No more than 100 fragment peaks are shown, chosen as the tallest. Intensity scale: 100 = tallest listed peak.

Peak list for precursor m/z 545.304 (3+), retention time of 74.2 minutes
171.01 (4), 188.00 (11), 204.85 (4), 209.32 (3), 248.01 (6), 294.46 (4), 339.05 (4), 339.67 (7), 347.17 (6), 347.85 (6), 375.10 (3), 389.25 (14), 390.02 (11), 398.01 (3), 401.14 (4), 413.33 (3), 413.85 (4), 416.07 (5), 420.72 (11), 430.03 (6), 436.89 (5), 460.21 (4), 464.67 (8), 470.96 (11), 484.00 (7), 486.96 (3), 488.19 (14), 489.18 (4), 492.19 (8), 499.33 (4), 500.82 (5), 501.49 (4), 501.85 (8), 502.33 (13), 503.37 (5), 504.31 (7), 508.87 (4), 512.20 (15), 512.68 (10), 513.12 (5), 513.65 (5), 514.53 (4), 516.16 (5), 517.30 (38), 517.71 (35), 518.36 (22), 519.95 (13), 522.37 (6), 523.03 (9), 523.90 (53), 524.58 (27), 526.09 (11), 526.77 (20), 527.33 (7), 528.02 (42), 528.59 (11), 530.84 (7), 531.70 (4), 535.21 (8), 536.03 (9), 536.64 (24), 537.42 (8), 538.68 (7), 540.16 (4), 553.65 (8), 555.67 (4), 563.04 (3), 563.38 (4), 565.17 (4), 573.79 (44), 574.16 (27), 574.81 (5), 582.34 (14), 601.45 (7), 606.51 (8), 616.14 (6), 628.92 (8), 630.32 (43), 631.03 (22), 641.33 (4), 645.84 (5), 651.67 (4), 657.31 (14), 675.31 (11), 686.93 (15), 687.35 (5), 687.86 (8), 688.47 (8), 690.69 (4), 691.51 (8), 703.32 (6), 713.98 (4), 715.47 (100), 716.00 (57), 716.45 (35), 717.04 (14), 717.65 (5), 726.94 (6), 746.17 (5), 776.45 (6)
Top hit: GM[Oxidation]GLLIGAELKPQYK (high, 99%)
Formula: C74H124N18O21S
Theoretical neutral mass: 1632.8909 Da
Explained intensity: 25%
Protein: Acetylornithine/succinyldiaminopimelate aminotransferase (argD, Q8X4S6)
Residues: 337-351
Precursor neutral mass: 1632.890 Da
Marked peaks:
715.47  y13++
573.79  y10++
630.32  y11++
517.71  y9++
686.93  y12++
488.19  b5
420.72  b9-H2O++ or y11+++
535.21  y4
601.45  b6
776.45  y6
489.18  b5 iso1
375.10  b4

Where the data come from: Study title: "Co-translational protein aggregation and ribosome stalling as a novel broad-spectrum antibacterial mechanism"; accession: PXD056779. Organism(s): Escherichia coli. Sample conditions: material: cells. Proteolysis: trypsin. The mass spectrometer was LTQ Orbitrap Elite. Fragments were measured at unit resolution, so match them within 0.5 m/z.